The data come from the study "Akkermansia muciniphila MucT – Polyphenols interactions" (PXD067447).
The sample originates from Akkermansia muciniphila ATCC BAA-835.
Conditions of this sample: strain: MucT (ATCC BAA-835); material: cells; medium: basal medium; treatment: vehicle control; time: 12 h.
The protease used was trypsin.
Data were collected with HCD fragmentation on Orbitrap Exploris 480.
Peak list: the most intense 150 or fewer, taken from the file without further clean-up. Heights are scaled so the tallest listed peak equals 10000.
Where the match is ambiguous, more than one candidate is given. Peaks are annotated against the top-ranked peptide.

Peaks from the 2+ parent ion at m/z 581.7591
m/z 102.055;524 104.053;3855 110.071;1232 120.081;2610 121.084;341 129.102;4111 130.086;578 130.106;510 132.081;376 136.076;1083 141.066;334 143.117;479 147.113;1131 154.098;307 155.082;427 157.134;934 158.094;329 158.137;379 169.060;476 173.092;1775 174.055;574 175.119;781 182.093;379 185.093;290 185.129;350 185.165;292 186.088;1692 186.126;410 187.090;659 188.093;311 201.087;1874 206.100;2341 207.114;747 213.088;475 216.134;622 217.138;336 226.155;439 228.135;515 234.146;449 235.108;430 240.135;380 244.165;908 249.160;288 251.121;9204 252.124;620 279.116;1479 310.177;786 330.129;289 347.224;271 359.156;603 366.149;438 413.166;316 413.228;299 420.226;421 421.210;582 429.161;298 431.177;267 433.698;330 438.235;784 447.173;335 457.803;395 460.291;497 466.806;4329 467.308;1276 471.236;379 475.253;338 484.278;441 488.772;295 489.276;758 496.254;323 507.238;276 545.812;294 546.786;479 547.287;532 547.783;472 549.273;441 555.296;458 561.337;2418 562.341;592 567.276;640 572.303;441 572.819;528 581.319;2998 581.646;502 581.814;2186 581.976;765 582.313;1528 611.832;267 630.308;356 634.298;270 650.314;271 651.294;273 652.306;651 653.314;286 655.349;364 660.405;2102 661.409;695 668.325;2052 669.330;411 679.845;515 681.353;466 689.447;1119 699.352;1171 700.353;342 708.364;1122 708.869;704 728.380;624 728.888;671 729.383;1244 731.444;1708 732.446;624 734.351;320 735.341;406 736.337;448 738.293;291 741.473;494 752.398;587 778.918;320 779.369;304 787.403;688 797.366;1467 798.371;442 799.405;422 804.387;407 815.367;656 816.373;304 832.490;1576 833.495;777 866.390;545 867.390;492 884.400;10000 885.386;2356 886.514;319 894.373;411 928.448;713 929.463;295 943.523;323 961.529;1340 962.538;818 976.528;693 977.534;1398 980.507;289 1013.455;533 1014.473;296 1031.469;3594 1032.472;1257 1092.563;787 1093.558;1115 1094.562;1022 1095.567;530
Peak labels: 147.11 y1 +K, 310.18 y2 +Y, 438.24 y3 +Q, 567.28 y4 +E, 668.33 y5 +T, 797.37 y6 +E, 884.40 y7 +S, 1031.47 y8 +F, 279.12 b2 +MF, 366.15 b3 +S, 129.10 y1-H2O, 130.09 y1-NH3, 420.23 y3-H2O, 421.21 y3-NH3, 650.31 y5-H2O, 651.29 y5-NH3, 866.39 y7-H2O, 433.70 y7-H2O++, 1013.46 y8-H2O, 507.24 y8-H2O++, 251.12 a2, 359.16 internal TEQ, 447.17 internal SETE, 102.06 imm(E), 104.05 imm(M), 120.08 imm(F), 136.08 imm(Y), 121.08 imm(F) iso1, 130.11 y1-H2O iso1, 252.12 a2 iso1, 669.33 y5 iso1, 798.37 y6 iso1, 867.39 y7-H2O iso1, 1032.47 y8 iso1
Shortlist: {"MFSETEQYK": "very strong"}
Modifications: none | Theoretical neutral mass: 1161.5012 Da | Error: +2.1 ppm | Matched intensity: 38% | Cleavages seen: 8 of 8 | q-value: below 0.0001 | Neutral mass: 1161.504 Da | Residues the ladder does not order: none